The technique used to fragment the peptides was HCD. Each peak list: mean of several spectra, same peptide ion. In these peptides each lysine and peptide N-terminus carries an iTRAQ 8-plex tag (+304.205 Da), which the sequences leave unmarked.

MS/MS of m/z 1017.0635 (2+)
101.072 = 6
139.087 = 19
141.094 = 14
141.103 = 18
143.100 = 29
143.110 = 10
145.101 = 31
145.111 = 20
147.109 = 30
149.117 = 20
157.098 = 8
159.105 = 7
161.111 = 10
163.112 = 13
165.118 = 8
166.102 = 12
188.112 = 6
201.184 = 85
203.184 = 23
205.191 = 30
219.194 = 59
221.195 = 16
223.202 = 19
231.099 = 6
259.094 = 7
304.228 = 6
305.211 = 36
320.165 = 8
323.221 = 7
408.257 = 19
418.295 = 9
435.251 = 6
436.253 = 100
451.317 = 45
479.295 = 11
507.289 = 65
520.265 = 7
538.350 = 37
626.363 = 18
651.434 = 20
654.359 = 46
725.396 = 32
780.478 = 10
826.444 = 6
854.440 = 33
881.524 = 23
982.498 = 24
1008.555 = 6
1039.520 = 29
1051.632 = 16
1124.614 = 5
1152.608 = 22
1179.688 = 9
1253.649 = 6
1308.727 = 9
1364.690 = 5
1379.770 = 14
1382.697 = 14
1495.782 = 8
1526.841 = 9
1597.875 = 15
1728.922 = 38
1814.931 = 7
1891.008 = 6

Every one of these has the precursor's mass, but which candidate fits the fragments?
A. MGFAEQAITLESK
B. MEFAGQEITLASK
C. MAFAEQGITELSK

C; MAFAEQGITELSK. Matches (b and y ions) = 10 for A, 5 for B and 22 for C.

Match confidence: 0.99
Explained peaks:
| m/z | ion |
|---|---|
| 451.317 | y1 |
| 538.350 | y2 |
| 651.434 | y3 |
| 780.478 | y4 |
| 881.524 | y5 |
| 1051.632 | y7 |
| 1179.688 | y8 |
| 1308.727 | y9 |
| 1379.770 | y10 |
| 1526.841 | y11 |
| 1597.875 | y12 |
| 436.253 | b1 |
| 507.289 | b2 |
| 654.359 | b3 |
| 725.396 | b4 |
| 854.440 | b5 |
| 982.498 | b6 |
| 1039.520 | b7 |
| 1152.608 | b8 |
| 1253.649 | b9 |
| 1382.697 | b10 |
| 1495.782 | b11 |
| 1364.690 | b10-H2O |
| 408.257 | a1 |
| 479.295 | a2 |
| 626.363 | a3 |
| 826.444 | a5 |
| 1124.614 | a8 |
| 1008.555 | precursor-NH3^2 |
| 231.099 | int TE |
| 101.072 | imm(Q) |
| 305.211 | tag ion |